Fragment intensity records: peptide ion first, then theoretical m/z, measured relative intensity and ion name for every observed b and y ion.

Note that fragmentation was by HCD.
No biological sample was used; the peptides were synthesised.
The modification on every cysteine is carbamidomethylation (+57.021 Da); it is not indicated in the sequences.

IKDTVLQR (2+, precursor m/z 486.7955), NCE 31
    175.119 : 261 <y1>
    242.186 : 113 <b2>
    258.169 : 11 <y4++>
    303.178 : 36 <y2>
    357.213 : 96 <b3>
    366.206 : 2 <y6++>
    416.262 : 114 <y3>
    430.253 : 401 <y7++>
    458.261 : 29 <b4>
    515.330 : 81 <y4>
    557.329 : 20 <b5>
    616.378 : 235 <y5>
    670.413 : 1 <b6>
    731.405 : 1000 <y6>
    798.472 : 4 <b7>
    859.500 : 89 <y7>

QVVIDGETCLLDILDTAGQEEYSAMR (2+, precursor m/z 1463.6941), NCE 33
    175.119 : 259 <y1>
    228.134 : 634 <b2>
    306.159 : 94 <y2>
    327.203 : 644 <b3>
    377.197 : 127 <y3>
    440.287 : 100 <b4>
    464.229 : 276 <y4>
    555.314 : 43 <b5>
    627.292 : 343 <y5>
    741.378 : 104 <b7>
    756.334 : 309 <y6>
    842.425 : 82 <b8>
    885.377 : 249 <y7>
    1002.456 : 49 <b9>
    1013.436 : 147 <y8>
    1070.457 : 732 <y9>
    1141.494 : 469 <y10>
    1242.542 : 1000 <y11>
    1357.569 : 814 <y12>
    1470.653 : 908 <y13>
    1583.737 : 510 <y14>
    1698.764 : 542 <y15>
    1811.848 : 275 <y16>
    1924.932 : 96 <y17>

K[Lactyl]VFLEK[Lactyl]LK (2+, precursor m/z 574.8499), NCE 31
    147.113 : 128 <y1>
    260.197 : 65 <y2>
    295.181 : 3 <y4++>
    300.192 : 307 <b2>
    447.260 : 109 <b3>
    460.313 : 108 <y3>
    560.344 : 9 <b4>
    589.356 : 148 <y4>
    689.387 : 14 <b5>
    702.440 : 191 <y5>
    849.508 : 1000 <y6>
    889.503 : 18 <b6>
    948.576 : 150 <y7>
    1002.587 : 2 <b7>

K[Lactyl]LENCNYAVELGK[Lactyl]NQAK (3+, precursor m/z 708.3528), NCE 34
    147.113 : 209 <y1>
    218.150 : 129 <y2>
    314.207 : 234 <b2>
    346.208 : 101 <y3>
    359.198 : 36 <y6++>
    415.740 : 86 <y7++>
    443.250 : 132 <b3>
    460.251 : 375 <y4>
    557.293 : 141 <b4>
    660.367 : 159 <y5>
    717.324 : 127 <b5>
    717.389 : 1000 <y6>
    783.883 : 41 <y13++>
    830.473 : 492 <y7>
    959.516 : 432 <y8>
    1058.584 : 315 <y9>
    1129.621 : 103 <y10>

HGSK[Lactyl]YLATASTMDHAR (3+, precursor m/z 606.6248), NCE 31
    175.119 : 863 <y1>
    192.111 : 17 <y3++>
    195.088 : 165 <b2>
    241.622 : 140 <b4++>
    246.156 : 75 <y2>
    249.625 : 29 <y4++>
    282.120 : 79 <b3>
    323.153 : 144 <b5++>
    365.669 : 44 <y6++>
    379.695 : 114 <b6++>
    383.215 : 789 <y3>
    409.185 : 169 <y7++>
    415.214 : 368 <b7++>
    444.703 : 116 <y8++>
    465.738 : 204 <b8++>
    482.236 : 324 <b4>
    495.227 : 191 <y9++>
    498.242 : 571 <y4>
    501.256 : 25 <b9++>
    544.772 : 28 <b10++>
    629.282 : 453 <y5>
    645.299 : 1000 <b5>
    718.330 : 7 <b13++>
    730.330 : 448 <y6>
    758.383 : 474 <b6>
    817.362 : 699 <y7>
    829.420 : 346 <b7>
    888.399 : 573 <y8>
    930.468 : 18 <b8>
    989.447 : 395 <y9>
    1001.505 : 9 <b9>
    1060.484 : 308 <y10>
    1189.585 : 9 <b11>

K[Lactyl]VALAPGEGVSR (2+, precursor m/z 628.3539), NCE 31
    175.119 : 461 <y1>
    262.151 : 22 <y2>
    300.192 : 369 <b2>
    351.182 : 68 <y7++>
    371.229 : 502 <b3>
    386.701 : 14 <y8++>
    418.241 : 117 <y4>
    484.313 : 57 <b4>
    547.283 : 2 <y5>
    555.350 : 89 <b5>
    604.305 : 73 <y6>
    701.358 : 1000 <y7>
    709.424 : 7 <b7>
    772.395 : 466 <y8>
    885.479 : 273 <y9>
    895.488 : 52 <b9>
    956.516 : 891 <y10>
    994.557 : 7 <b10>
    1055.584 : 106 <y11>